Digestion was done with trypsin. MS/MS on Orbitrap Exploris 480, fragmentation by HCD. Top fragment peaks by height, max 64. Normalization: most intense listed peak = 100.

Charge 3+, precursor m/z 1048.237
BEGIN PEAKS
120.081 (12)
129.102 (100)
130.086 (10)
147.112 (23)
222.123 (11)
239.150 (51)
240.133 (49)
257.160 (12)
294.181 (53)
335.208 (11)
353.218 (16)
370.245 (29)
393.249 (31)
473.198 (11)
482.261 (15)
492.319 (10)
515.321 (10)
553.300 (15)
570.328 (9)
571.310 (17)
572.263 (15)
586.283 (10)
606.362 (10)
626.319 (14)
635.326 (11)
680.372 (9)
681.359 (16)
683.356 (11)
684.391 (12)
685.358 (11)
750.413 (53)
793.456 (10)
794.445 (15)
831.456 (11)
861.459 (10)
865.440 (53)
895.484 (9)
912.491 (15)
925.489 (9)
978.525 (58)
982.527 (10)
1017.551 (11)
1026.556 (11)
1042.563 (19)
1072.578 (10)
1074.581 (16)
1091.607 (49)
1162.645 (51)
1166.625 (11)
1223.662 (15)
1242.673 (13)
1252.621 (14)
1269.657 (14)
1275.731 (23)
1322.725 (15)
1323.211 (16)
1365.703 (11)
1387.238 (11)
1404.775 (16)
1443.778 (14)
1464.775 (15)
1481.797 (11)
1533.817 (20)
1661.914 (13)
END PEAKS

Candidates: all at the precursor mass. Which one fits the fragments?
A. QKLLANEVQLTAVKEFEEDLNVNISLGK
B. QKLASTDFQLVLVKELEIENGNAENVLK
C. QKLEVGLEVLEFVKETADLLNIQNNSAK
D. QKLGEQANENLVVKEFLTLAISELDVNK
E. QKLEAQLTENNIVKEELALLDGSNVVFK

E, which is QKLEAQLTENNIVKEELALLDGSNVVFK.

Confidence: high, 99%
Marked peaks:
120.08,b2-H2O++
129.10,y1-H2O
130.09,y1-NH3
147.11,y1
239.15,b2-H2O
240.13,b2-NH3
257.16,b2
294.18,y2
353.22,b3-NH3
370.25,b3
393.25,y3
482.26,b4-NH3
492.32,y4
553.30,b5-NH3
570.33,b5
606.36,y5
626.32,b11-H2O++
635.33,b11++
680.37,b6-H2O
681.36,b6-NH3
683.36,b12-NH3++
750.41,y7
793.46,b7-H2O
794.45,b7-NH3
831.46,y15++
861.46,b15-NH3++
865.44,y8
895.48,b8-NH3
925.49,b16-H2O++
978.53,y9
982.53,b17-NH3++
1017.55,b18-H2O++
1026.56,b18++
1042.56,prec-NH3+++
1074.58,y10-NH3
1091.61,y10
1162.65,y11
1166.63,y21++
1252.62,b11-NH3
1269.66,b11
1275.73,y12
1322.73,y24++
1365.70,b12-NH3
1387.24,y25++
1404.78,y13
1443.78,y26++
1464.78,b13-NH3
1481.80,b13
1533.82,y14
1661.91,y15